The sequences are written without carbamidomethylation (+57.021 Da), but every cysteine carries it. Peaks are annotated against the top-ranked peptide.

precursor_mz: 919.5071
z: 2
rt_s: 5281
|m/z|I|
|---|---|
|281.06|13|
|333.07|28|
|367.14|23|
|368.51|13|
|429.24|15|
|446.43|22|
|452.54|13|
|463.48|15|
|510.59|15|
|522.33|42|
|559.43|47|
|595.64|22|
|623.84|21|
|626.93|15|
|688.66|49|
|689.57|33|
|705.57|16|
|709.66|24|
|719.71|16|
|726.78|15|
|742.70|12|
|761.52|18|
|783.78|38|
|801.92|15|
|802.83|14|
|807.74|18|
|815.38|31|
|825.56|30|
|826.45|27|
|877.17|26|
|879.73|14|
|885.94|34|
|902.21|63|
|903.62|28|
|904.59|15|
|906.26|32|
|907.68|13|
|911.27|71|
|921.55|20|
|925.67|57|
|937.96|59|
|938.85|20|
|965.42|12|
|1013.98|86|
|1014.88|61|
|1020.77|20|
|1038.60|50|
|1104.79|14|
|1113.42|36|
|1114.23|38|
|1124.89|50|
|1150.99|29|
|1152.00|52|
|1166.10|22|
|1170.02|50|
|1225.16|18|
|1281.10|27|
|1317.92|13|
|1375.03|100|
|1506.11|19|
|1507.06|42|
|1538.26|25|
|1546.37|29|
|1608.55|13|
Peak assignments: 446.43: y4, 522.33: b5, 559.43: y5, 688.66: y6, 726.78: b7, 801.92: y7, 807.74: b8-H2O, 825.56: b8, 1013.98: y9, 1014.88: y9+i, 1150.99: b11, 1170.02: y11, 1375.03: b13-H2O, 1506.11: b14
Assignment: SDVYGFGVVLLELLTGR
Confidence: 55%
Next best: GDVYSFGVVLLELLTGR - 45%

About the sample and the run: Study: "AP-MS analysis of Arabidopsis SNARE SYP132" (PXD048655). The sample originates from Arabidopsis thaliana. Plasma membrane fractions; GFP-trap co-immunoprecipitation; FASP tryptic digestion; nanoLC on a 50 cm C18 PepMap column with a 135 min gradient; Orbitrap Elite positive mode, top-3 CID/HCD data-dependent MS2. Sample details: material: plasma membrane fraction, GFP-trap co-immunoprecipitate. The digestion used trypsin. Run on LTQ Orbitrap Elite, fragmented with CID. Fragment masses are of low resolution, good to about 0.5 m/z.